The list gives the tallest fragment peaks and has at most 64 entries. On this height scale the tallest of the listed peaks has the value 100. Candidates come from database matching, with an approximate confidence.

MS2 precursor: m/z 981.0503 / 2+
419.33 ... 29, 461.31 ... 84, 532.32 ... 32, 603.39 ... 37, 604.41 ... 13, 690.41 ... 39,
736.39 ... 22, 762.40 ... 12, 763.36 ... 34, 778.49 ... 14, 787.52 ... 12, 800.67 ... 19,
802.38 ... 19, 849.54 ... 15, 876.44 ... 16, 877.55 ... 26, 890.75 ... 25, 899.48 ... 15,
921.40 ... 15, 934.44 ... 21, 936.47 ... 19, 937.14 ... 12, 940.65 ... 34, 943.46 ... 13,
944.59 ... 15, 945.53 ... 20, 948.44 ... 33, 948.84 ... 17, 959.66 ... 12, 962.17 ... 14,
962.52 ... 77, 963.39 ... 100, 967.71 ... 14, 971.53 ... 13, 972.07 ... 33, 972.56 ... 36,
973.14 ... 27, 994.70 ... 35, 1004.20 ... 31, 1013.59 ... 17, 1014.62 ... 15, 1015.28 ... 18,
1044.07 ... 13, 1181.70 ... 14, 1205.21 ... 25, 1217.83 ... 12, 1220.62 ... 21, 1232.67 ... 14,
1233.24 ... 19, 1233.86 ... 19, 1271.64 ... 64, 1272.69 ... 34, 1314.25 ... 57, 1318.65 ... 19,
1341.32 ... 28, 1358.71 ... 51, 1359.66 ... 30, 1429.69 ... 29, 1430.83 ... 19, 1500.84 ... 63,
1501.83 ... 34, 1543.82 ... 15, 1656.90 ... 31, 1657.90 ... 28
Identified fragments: 461.31: y4, 762.40: y7 +SVD, 948.44: y9 +SV, 1271.64: y12 +PLL, 1358.71: y13 +S, 1429.69: y14 +A, 419.33: b1 +[iTRAQ8plex]-N, 532.32: b2 +L, 603.39: b3 +A, 690.41: b4 +S, 787.52: b5 +P, 1013.59: b7 +LL, 1500.84: b12, 1181.70: b9-H2O, 972.07: parent-H2O^2+, 604.41: b3 M+1, 1272.69: y12 M+1, 1359.66: y13 M+1, 1430.83: y14 M+1, 1501.83: b12 M+1
Likeliest peptide: [iTRAQ8plex]-NLASPLLSVSVDGTQR
Estimated confidence: high
Next best: none in contention
Modified residues: an iTRAQ 8-plex tag on the N-terminus
Calculated mass: 1960.0896 Da
Cleavages seen: 8 of 15
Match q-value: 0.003
Observed mass: 1960.086 Da
Peptide ends: one end was not made by the enzyme
Order not fixed by the main ion series: S8-V9, S10-D12, G13-R16

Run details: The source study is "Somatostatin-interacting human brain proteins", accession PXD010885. Sample origin: Homo sapiens. Recorded for this sample: material: brain frontal lobe extract; clinical group: non-dementia postmortem; extract: streptavidin affinity capture eluate with biotinylated somatostatin peptide baits; mixed baits: SST28, SST14, SST14Δ7–10 control. Peptides were produced with trypsin as the protease. Note that the data were acquired on Orbitrap Fusion ETD with CID fragmentation. Fragment tolerance: 0.5 m/z.